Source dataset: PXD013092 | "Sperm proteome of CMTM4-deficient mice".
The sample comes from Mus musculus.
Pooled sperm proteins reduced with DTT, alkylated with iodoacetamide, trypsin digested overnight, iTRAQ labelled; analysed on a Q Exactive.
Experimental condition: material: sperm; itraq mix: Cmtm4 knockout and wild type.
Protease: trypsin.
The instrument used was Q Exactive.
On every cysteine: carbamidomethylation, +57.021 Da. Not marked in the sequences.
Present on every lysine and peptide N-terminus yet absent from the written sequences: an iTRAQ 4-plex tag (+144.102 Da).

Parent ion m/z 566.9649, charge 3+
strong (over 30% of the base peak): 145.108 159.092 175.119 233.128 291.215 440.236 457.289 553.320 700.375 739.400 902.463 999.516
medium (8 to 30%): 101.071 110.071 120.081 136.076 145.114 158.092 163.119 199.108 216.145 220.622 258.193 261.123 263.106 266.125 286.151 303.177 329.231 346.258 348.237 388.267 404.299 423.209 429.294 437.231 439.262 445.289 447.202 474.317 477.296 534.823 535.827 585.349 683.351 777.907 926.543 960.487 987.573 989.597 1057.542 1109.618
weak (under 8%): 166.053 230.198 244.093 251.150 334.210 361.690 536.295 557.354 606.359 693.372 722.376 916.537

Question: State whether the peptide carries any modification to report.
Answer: No reportable modification.

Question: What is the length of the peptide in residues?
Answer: 12 residues in total.

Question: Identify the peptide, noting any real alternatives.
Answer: LAQQDPYWLHQR
Probability correct: 0.99

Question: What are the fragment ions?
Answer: 175.119 = y1 | 303.177 = y2 | 440.236 = y3 | 220.622 = y3++ | 553.320 = y4 | 739.400 = y5 | 902.463 = y6 | 999.516 = y7 | 258.193 = b1 | 329.231 = b2 | 457.289 = b3 | 585.349 = b4 | 700.375 = b5 | 960.487 = b7 | 158.092 = y1-NH3 | 286.151 = y2-NH3 | 423.209 = y3-NH3 | 536.295 = y4-NH3 | 722.376 = y5-NH3 | 361.690 = y5-NH3++ | 683.351 = b5-NH3 | 230.198 = a1 | 429.294 = a3 | 557.354 = a4 | 233.128 = PY-CO internal | 244.093 = QD internal | 251.150 = LH internal | 261.123 = PY internal | 266.125 = HQ internal | 437.231 = WLH internal | 447.202 = PYW internal | 101.071 = immonium Q | 110.071 = immonium H | 136.076 = immonium Y | 159.092 = immonium W | 145.108 = cleaved tag

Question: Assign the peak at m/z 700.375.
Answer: What appears at m/z 700.375 is b5, namely the first 5 residues (LAQQD), charge 1+.

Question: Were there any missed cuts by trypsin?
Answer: Zero.

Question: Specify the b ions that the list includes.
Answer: b1, b2, b3, b4, b5 and b7.